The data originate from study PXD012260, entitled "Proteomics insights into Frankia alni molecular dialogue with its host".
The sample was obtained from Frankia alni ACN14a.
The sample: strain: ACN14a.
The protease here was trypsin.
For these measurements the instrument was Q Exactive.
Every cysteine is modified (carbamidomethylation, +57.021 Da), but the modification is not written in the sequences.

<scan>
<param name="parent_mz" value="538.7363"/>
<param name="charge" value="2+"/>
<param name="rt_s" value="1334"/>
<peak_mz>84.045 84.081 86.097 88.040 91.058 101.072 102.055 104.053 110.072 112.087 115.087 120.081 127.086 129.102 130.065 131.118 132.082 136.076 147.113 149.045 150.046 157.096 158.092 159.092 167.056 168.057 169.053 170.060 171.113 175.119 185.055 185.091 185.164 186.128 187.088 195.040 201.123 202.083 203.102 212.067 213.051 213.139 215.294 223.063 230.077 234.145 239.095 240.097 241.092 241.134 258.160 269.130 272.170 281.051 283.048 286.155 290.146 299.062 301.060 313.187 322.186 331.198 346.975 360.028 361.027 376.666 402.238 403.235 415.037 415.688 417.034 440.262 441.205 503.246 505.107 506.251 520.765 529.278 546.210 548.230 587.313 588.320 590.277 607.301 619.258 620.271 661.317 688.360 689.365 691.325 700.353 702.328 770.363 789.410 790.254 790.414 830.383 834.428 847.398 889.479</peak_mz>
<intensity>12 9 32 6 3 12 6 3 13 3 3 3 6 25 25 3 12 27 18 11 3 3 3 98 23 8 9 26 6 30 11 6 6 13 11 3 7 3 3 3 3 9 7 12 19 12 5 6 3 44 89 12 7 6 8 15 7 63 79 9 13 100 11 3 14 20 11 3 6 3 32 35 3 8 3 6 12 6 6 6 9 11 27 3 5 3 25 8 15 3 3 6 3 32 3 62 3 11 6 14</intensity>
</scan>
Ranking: {"DNWASGDPSK": "firm"}
PTMs: none
Chemical formula: C45H65N13O18
Precursor error: +0.9 ppm
Share of listed intensity explained: 25%
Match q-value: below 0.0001
Taxon: Frankia alni
Order taken from the database: D1-N2, G6-D7
Peak assignments:
ion	m/z
y1+	147.113
y2+	234.145
y3+	331.198
y5+	503.246
y6+	590.277
y7+	661.317
y8+	847.398
b2+	230.077
y1-H2O+	129.102
y3-H2O+	313.187
y8-NH3++	415.688
b2-H2O+	212.067
b2-NH3+	213.051
a1+	88.040
a2+	202.083
imm(K-NH3)	84.081
imm(W)	159.092
Likely also present: WVTTGQAPSK [z=2] - b2+ 286.155, y4+ 402.238, y6+ 587.313, y7+ 688.360, y8+ 789.410